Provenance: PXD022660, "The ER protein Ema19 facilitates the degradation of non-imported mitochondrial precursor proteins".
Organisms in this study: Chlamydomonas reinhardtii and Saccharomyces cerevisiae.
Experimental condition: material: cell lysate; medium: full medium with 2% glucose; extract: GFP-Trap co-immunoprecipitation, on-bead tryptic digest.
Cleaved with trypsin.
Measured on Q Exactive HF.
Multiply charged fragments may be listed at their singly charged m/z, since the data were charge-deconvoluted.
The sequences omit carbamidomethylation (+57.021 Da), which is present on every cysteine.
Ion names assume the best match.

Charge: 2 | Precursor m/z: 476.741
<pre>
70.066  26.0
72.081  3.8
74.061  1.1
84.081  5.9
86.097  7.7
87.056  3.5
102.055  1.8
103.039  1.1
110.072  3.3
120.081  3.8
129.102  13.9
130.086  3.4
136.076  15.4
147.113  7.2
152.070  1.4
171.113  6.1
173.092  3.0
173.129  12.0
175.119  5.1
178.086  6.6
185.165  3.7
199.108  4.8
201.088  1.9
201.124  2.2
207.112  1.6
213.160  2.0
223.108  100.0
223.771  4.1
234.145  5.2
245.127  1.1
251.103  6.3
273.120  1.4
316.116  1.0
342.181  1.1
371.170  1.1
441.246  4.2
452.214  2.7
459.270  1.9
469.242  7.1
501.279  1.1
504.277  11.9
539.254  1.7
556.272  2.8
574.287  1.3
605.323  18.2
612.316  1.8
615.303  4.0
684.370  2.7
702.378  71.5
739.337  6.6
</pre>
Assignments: y1 147.113, y2 234.145, y5 504.277, y6 605.323, y7 702.378, b2 251.103, y1-H2O 129.102, y1-NH3 130.086, y7-H2O 684.370, a2 223.108, int PT-CO 171.113, int PT 199.108, int TGN 273.120, int PTGNV 469.242, int PTGNVS 556.272, imm(P) 70.066, imm(V) 72.081, imm(T) 74.061, imm(K-NH3) 84.081, imm(N) 87.056, imm(Y) 136.076
Ranked matches:
#1 SYPTGNVSK (0.99)
Molecular formula: C41H65N11O15 | Monoisotopic mass: 951.4662 Da | Bonds covered: 5 of 8 | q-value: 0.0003 | Protein: NADH-cytochrome b5 reductase 1 (CBR1, P38626) | Position in protein: 111-119 | Taxon: Saccharomyces cerevisiae | Observed mass: 951.467 Da